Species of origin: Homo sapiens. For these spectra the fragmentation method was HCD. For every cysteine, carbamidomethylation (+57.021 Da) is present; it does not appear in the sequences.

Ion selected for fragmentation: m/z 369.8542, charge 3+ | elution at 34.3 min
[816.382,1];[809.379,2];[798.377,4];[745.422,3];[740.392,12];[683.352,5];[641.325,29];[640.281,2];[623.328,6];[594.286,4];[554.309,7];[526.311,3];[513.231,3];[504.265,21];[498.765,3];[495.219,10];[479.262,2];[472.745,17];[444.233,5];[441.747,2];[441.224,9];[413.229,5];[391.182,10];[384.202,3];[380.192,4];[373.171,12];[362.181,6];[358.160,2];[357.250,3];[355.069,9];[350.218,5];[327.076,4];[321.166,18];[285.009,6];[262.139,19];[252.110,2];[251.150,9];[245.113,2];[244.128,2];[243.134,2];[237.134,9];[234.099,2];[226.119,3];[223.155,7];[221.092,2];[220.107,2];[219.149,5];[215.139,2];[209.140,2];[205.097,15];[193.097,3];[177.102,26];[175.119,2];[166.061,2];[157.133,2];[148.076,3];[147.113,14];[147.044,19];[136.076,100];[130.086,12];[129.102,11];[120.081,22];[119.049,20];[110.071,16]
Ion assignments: 147.113 [y1 +K], 262.139 [y2 +D], 391.182 [y3 +E], 504.265 [y4 +I], 641.325 [y5 +H], 321.166 [y5^2], 740.392 [y6 +V], 444.233 [y7^2 +F], 472.745 [y8^2 +G], 221.092 [b2 +YG], 129.102 [y1-18], 130.086 [y1-17], 244.128 [y2-18], 245.113 [y2-17], 373.171 [y3-18], 193.097 [a2], 177.102 [internal-GF-28], 205.097 [internal-GF], 209.140 [internal-VH-28], 215.139 [internal-IE-28], 223.155 [internal-HI-28], 237.134 [internal-VH], 243.134 [internal-IE], 251.150 [internal-HI], 350.218 [internal-VHI], 358.160 [internal-IED], 362.181 [internal-HIE-18], 380.192 [internal-HIE], 384.202 [internal-FVH], 441.224 [internal-GFVH], 479.262 [internal-VHIE], 495.219 [internal-HIED], 110.071 [imm(H)], 120.081 [imm(F)], 136.076 [imm(Y)]
Proposed peptides:
* YGFVHIEDK - secure, 99%
Formula: C52H74N12O15; Calculated mass: 1106.5397 Da; Error: +1.0 ppm; Share of listed intensity explained: 77%; Cleavages seen: 8 of 8; Precursor neutral mass: 1106.541 Da; Order taken from the database: none